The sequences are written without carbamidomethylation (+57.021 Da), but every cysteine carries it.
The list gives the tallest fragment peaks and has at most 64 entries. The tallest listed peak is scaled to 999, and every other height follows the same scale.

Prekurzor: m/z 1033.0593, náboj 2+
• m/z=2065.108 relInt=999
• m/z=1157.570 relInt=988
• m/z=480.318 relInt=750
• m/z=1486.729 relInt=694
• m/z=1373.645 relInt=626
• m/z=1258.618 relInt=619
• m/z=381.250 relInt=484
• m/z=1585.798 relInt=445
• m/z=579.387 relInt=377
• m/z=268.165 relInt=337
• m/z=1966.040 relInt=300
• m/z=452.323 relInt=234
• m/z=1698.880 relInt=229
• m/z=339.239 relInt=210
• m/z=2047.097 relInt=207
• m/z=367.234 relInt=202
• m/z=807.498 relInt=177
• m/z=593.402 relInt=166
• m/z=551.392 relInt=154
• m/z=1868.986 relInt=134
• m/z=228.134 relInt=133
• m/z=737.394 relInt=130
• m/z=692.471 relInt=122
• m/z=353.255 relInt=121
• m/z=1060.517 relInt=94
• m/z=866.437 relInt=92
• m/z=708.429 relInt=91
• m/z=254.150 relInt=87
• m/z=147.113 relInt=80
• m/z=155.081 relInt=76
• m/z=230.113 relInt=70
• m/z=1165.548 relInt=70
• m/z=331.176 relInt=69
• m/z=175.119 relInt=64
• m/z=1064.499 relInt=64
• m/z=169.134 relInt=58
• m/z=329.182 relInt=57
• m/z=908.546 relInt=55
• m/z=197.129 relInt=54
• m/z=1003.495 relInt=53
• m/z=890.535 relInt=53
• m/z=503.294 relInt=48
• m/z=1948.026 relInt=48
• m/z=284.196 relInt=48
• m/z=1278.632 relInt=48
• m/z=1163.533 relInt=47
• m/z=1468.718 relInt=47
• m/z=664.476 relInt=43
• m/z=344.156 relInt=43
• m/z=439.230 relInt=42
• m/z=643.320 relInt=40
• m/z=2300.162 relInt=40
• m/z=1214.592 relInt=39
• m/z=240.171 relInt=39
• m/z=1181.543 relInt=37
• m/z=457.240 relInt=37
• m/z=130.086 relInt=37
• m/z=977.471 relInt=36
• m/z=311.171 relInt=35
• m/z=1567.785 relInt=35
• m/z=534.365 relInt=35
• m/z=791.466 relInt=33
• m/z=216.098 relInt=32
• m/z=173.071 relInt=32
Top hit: VPGLLVIDTPGHESFTNLR (0.99)
Elemental formula: C93H149N25O28
Calculated mass: 2064.1004 Da
Precursor error: +1.8 ppm
Bonds covered: 15 of 18
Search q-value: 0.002
Order not fixed by the main ion series: S14-F15, T16-L18
Peak labels:
| m/z | ion |
|---|---|
| 155.081 | internal-PG |
| 169.134 | a2 |
| 175.119 | y1 |
| 197.129 | b2 |
| 216.098 | internal-TN |
| 228.134 | internal-NL |
| 254.150 | b3 |
| 268.165 | internal-PGL |
| 284.196 | internal-GLL |
| 311.171 | internal-TNL-H2O |
| 329.182 | internal-TNL |
| 339.239 | a4 |
| 367.234 | b4 |
| 381.250 | internal-PGLL |
| 452.323 | a5 |
| 480.318 | b5 |
| 503.294 | y4 |
| 551.392 | a6 |
| 579.387 | b6 |
| 593.402 | internal-PGLLVI |
| 664.476 | a7 |
| 692.471 | b7 |
| 737.394 | y6 |
| 807.498 | b8 |
| 866.437 | y7 |
| 890.535 | b9-H2O |
| 908.546 | b9 |
| 1003.495 | y8 |
| 1060.517 | y9 |
| 1157.570 | y10 |
| 1258.618 | y11 |
| 1373.645 | y12 |
| 1468.718 | y13-H2O |
| 1486.729 | y13 |
| 1567.785 | y14-H2O |
| 1585.798 | y14 |
| 1698.880 | y15 |
| 1868.986 | y17 |
| 1948.026 | y18-H2O |
| 1966.040 | y18 |
| 2065.108 | parent |

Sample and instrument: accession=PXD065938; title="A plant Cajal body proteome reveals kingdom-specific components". The sample originates from Nicotiana benthamiana. Sample details: material: leaf; extract: streptavidin-enriched biotinylated proteins; treatment: biotin labelling; method: Q Exactive HF, top7; pooled peak list. Enzyme: trypsin. Note that fragments of known charge are reported as if singly charged.